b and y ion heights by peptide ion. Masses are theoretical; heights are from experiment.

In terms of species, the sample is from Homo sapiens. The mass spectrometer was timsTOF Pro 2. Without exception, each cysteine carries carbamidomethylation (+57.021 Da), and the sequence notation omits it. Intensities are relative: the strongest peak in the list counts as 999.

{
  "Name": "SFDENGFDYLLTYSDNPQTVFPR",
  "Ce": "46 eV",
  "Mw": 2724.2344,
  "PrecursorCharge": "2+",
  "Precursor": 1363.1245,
  "masses": [272.172, 518.309, 593.220, 619.356, 797.310, 844.468, 912.337, 958.510, 1073.537, 1160.569, 1301.568, 1323.633, 1402.616, 1424.680],
  "heights": [746, 253, 879, 759, 385, 566, 602, 710, 614, 999, 409, 541, 590, 746],
  "ion": ["y2", "y4", "b5", "y5", "b7", "y7", "b8", "y8", "y9", "y10", "b11", "y11", "b12", "y12"]
}

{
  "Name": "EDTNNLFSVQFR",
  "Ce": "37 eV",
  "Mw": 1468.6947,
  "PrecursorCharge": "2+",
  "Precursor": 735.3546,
  "masses": [322.187, 346.124, 450.246, 549.314, 574.210, 636.346, 687.294, 783.415, 834.363, 896.499, 1010.542, 1124.585, 1225.632],
  "heights": [340, 179, 269, 285, 161, 572, 166, 999, 24, 390, 129, 208, 97],
  "ion": ["y2", "b3", "y3", "y4", "b5", "y5", "b6", "y6", "b7", "y7", "y8", "y9", "y10"]
}

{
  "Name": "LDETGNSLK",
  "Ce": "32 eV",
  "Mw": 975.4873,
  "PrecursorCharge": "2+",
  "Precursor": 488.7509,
  "masses": [260.197, 347.229, 518.293, 619.341, 748.384, 863.411],
  "heights": [999, 240, 669, 280, 609, 420],
  "ion": ["y2", "y3", "y5", "y6", "y7", "y8"]
}

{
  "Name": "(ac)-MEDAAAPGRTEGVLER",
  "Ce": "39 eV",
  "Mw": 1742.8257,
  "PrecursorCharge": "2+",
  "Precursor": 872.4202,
  "masses": [489.165, 560.202, 573.336, 702.378, 1042.462, 1171.505],
  "heights": [609, 999, 671, 952, 406, 156],
  "ion": ["b4", "b5", "y5", "y6", "b10", "b11"]
}

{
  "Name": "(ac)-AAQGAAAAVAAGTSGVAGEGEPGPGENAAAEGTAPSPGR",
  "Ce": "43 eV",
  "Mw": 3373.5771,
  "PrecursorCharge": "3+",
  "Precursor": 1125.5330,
  "masses": [370.172, 441.209, 512.246, 513.278, 583.283, 584.315, 654.321, 742.384, 753.389, 818.390, 824.426, 1161.533, 1240.568, 1311.605, 1361.139],
  "heights": [612, 924, 712, 462, 749, 737, 824, 699, 624, 137, 587, 400, 874, 762, 999],
  "ion": ["b4", "b5", "b6", "y5", "b7", "y6", "b8", "y8", "b9", "y18^2+", "b10", "y26^2+", "y28^2+", "y30^2+", "y31^2+"]
}

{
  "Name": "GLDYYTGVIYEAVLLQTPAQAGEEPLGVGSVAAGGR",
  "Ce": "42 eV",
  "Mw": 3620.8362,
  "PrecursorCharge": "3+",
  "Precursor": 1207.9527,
  "masses": [289.162, 360.199, 431.236, 520.796, 530.305, 585.317, 617.337, 674.358, 678.349, 713.314, 713.868, 770.336, 777.897, 830.448, 861.942, 869.404, 912.466, 976.495, 982.488, 1033.037, 1040.585, 1089.579, 1139.114, 1169.627, 1174.632, 1239.153, 1274.594, 1320.685, 1345.631, 1355.691, 1426.729, 1426.761, 1444.699, 1505.796, 1557.784, 1625.824],
  "heights": [836, 235, 866, 938, 775, 979, 550, 550, 601, 877, 989, 367, 948, 642, 999, 540, 846, 581, 469, 510, 520, 754, 764, 907, 907, 316, 224, 377, 387, 428, 520, 235, 622, 102, 510, 622],
  "ion": ["y3", "y4", "y5", "y12^2+", "y6", "y13^2+", "y7", "y8", "y15^2+", "b6", "y16^2+", "b7", "y17^2+", "y10", "y19^2+", "b8", "y20^2+", "y21^2+", "b9", "y22^2+", "y12", "y23^2+", "y24^2+", "y13", "y25^2+", "y26^2+", "b11", "y27^2+", "b12", "y15", "y16", "y29^2+", "b13", "y31^2+", "b14", "y18"]
}

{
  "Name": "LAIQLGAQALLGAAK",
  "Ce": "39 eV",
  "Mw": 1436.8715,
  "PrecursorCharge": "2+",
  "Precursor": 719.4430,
  "masses": [346.208, 426.271, 459.293, 572.377, 643.414, 667.414, 771.472, 795.472, 842.509, 866.509, 899.531, 1012.615, 1140.674, 1253.758],
  "heights": [449, 540, 775, 764, 571, 102, 581, 724, 785, 92, 714, 999, 500, 194],
  "ion": ["y4", "b4", "y5", "y6", "y7", "b7", "y8", "b8", "y9", "b9", "y10", "y11", "y12", "y13"]
}

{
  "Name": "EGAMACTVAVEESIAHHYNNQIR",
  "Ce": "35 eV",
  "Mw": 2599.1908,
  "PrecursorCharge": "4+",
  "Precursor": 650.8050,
  "masses": [472.738, 530.305, 620.217, 633.329, 644.347, 676.845, 741.366, 805.887, 807.411, 890.940, 891.370, 944.470, 990.998, 1081.529],
  "heights": [999, 574, 453, 472, 462, 564, 527, 592, 611, 592, 324, 389, 213, 426],
  "ion": ["y7^2+", "y4", "b6", "y10^2+", "y5", "y11^2+", "y12^2+", "y13^2+", "y6", "y15^2+", "b9", "y7", "y17^2+", "y8"]
}

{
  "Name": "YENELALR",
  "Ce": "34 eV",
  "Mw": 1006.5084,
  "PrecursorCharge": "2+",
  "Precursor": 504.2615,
  "masses": [359.240, 472.324, 536.199, 601.367, 715.410, 844.452],
  "heights": [792, 999, 873, 900, 864, 954],
  "ion": ["y3", "y4", "b4", "y5", "y6", "y7"]
}

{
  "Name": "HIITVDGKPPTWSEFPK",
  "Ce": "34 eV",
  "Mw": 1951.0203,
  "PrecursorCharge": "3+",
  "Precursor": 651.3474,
  "masses": [244.166, 251.150, 364.234, 391.234, 465.282, 481.277, 496.248, 544.774, 679.377, 716.883, 736.399, 781.404, 793.388, 794.904, 851.446, 864.494, 894.436, 991.488, 1088.541],
  "heights": [579, 495, 537, 621, 344, 630, 655, 915, 705, 571, 378, 554, 84, 613, 428, 260, 193, 672, 999],
  "ion": ["y2", "b2", "b3", "y3", "b4", "b9^2+", "y8^2+", "y9^2+", "b6", "b13^2+", "b7", "b14^2+", "y6", "y14^2+", "y15^2+", "b8", "y7", "y8", "y9"]
}

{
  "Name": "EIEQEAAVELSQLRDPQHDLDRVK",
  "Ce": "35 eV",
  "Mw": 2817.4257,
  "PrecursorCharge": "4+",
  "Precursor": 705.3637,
  "masses": [441.743, 500.235, 554.299, 630.393, 700.315, 745.420, 746.405, 810.434, 853.950, 870.420, 882.479, 910.492, 975.014, 1010.538, 1024.548, 1060.066, 1107.591, 1151.569, 1160.106],
  "heights": [491, 608, 816, 533, 549, 225, 408, 200, 999, 591, 425, 350, 558, 216, 475, 100, 250, 533, 633],
  "ion": ["y7^2+", "b4", "y9^2+", "y5", "b6", "y6", "y12^2+", "y13^2+", "y14^2+", "b8", "y7", "y15^2+", "y16^2+", "y8", "y17^2+", "y18^2+", "y9", "b20^2+", "y20^2+"]
}